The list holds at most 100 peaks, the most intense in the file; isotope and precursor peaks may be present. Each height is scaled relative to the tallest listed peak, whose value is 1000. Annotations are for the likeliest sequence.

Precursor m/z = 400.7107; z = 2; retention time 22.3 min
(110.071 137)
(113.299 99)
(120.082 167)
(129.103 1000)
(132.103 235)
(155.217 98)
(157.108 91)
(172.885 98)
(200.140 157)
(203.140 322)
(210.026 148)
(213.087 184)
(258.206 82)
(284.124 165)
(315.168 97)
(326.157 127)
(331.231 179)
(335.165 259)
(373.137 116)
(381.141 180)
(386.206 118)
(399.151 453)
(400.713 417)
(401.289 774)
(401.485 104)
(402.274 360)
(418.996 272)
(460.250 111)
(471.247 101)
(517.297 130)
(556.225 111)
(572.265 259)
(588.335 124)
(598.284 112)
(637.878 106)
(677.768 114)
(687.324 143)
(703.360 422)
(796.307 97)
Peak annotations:
- y1 +L, 132.103
- y2 +A, 203.140
- y3 +K, 331.231
- y5 +DA, 517.297
- y6 +A, 588.335
- y7 +D, 703.360
- b2 +PD, 213.087
- b3 +A, 284.124
- b6 +DAK, 598.284
- b7²⁺ +A, 335.165
- b4-H2O, 381.141
- b7-H2O²⁺, 326.157
- precursor²⁺, 400.713
- int. DAK, 315.168
- int. DADA, 373.137
- int. ADAK, 386.206
Best match: PDADAKAL
Assignment confidence: 98%
Also possible: none
Backbone bonds with an ion: 6 of 7
From protein: Annexin A6 (ANXA6, P08133)
Position in protein: 365-372
Cleavage: one end was not made by the enzyme
Stretches of unproven order: D4-A5

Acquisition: The specimen is from Homo sapiens. The sample: material: prefrontal cortex, sarkosyl-insoluble filament extract; clinical group: FTLD-TDP type C; extract: sarkosyl-insoluble, chymotrypsin digest; fraction: 5. The proteins had been digested by chymotrypsin. Fragmentation was carried out by HCD, with Q Exactive Plus as the instrument.